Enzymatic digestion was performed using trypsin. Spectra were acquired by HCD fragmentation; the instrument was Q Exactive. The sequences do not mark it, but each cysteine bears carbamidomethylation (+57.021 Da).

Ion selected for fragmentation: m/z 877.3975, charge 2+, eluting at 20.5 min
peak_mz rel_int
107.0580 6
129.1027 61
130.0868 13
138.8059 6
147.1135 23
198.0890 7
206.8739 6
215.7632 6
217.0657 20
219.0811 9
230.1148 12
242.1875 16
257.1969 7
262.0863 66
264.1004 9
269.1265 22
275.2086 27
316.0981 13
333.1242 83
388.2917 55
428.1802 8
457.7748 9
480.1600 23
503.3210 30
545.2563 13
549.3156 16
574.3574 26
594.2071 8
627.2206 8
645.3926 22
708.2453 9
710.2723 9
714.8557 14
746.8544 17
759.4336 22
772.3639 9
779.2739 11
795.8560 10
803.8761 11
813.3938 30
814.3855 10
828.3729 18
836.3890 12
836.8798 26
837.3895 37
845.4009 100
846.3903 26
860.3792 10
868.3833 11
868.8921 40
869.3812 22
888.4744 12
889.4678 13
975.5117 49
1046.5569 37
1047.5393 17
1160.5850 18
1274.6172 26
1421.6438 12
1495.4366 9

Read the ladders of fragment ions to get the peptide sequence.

The 2+ precursor ion, m/z 877.3975, has neutral mass 1752.780 Da.

For the y series, read from the C-terminus and start from water plus a proton (19.018):
y1 147.1135: +128.0957 = K
y2 275.2086: +128.0951 = K
y3 388.2917: +113.0831 = L/I
y4 503.3210: +115.0293 = D
y5 574.3574: +71.0364 = A
y6 645.3926: +71.0352 = A
y7 759.4336: +114.0410 = N
y8 888.4744: +129.0408 = E
y9 975.5117: +87.0373 = S
y10 1046.5569: +71.0452 = A
y11 1160.5850: +114.0281 = N
y12 1274.6172: +114.0322 = N
y13 1421.6438: +147.0266 = M(+15.99)
Delta (MH+ - last y): 332.14 = a stretch that the mass alone does not identify

With a proton (1.007) as the starting point, the b ladder from the N-terminus reads:
b2 262.0863: +261.0790 = a gap, perhaps C(+57.02) + T, or M(+15.99) + N
b3 333.1242: +71.0379 = A
b4 480.1600: +147.0358 = M(+15.99)
b5 594.2071: +114.0471 = N
b6 708.2453: +114.0382 = N
b7 779.2739: +71.0286 = A

That gives <261.0790>AM[+15.9949]NNASENAADLKK; these steps do not settle the rest. L = Leu or Ile.

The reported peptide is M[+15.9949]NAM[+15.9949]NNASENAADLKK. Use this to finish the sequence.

M[+15.9949]N weighs 261.078, for the gap of 261.0790.
Its calculated mass is 1752.777 Da, and the precursor gives 1752.780.

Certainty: 99%
Annotated peaks: 147.1135 = y1; 275.2086 = y2; 388.2917 = y3; 503.3210 = y4; 574.3574 = y5; 645.3926 = y6; 759.4336 = y7; 888.4744 = y8; 975.5117 = y9; 1046.5569 = y10; 1160.5850 = y11; 1274.6172 = y12; 1421.6438 = y13; 746.8544 = y14++; 803.8761 = y15++; 262.0863 = b2; 333.1242 = b3; 480.1600 = b4; 594.2071 = b5; 708.2453 = b6; 779.2739 = b7; 129.1027 = y1-H2O; 130.0868 = y1-NH3; 257.1969 = y2-H2O; 714.8557 = y14-CH4SO++; 198.0890 = b2-CH4SO; 269.1265 = b3-CH4SO; 316.0981 = b3-NH3; 845.4009 = precursor-CH4SO++; 868.3833 = precursor-H2O++; 868.8921 = precursor-NH3++; 219.0811 = int. AM[+15.9949]; 242.1875 = int. LK